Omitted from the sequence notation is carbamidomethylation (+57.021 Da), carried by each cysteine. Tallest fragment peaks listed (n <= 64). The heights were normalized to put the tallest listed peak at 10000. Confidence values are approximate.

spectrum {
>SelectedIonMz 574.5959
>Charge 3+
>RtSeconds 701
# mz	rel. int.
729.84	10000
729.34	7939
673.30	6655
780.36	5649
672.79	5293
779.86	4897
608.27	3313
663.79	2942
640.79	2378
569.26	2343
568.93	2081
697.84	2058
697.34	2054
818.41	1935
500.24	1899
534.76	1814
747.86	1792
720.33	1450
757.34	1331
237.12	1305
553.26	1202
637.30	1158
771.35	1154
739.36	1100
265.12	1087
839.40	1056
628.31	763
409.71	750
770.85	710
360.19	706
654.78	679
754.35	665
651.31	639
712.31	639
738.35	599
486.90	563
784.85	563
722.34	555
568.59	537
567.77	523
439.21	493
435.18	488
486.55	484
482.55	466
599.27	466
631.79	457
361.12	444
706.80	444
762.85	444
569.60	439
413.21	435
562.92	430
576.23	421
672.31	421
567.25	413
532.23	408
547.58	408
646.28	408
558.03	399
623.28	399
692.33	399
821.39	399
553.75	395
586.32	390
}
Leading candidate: YTIEM(ox)TQTTHSHEK 99%
Calculated monoisotopic mass: 1720.7726 Da | Intensity explained: 75% | Backbone bonds with an ion: 10 of 13 | Observed mass: 1720.766 Da | Order taken from the database: T6-Q7, H12-K14
Peak labels:
a2	237.12
b2	265.12
b3-H2O	360.19
y3	413.21
y4	500.24
y9 2+	534.76
precursor-CH4SO 3+	553.26
precursor-H2O 3+	568.59
y10-H2O 2+	599.27
y10 2+	608.27
y5	637.30
y11-CH4SO 2+	640.79
b11-H2O 2+	646.28
y11-H2O 2+	663.79
y11 2+	672.79
y11 2+ isotope	673.30
y12-CH4SO 2+	697.34
y12-CH4SO 2+ isotope	697.84
y12-H2O 2+	720.33
y12 2+	729.34
y12 2+ isotope	729.84
y6	738.35
y13-CH4SO 2+	747.86
y13-H2O 2+	770.85
y13-NH3 2+	771.35
y13 2+	779.86
y13 2+ isotope	780.36
y7-H2O	821.39
y7	839.40

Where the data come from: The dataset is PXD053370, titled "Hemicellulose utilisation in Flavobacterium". Origin (species): Flavobacterium sp. F52. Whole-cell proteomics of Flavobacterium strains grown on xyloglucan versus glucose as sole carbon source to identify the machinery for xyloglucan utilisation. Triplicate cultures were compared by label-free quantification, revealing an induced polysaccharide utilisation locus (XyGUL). Conditions of this sample: strain: DSM2064 (UW101); material: whole cells; medium: minimal A medium with xyloglucan. The enzyme used for digestion was trypsin. The instrument in this experiment was Orbitrap Fusion.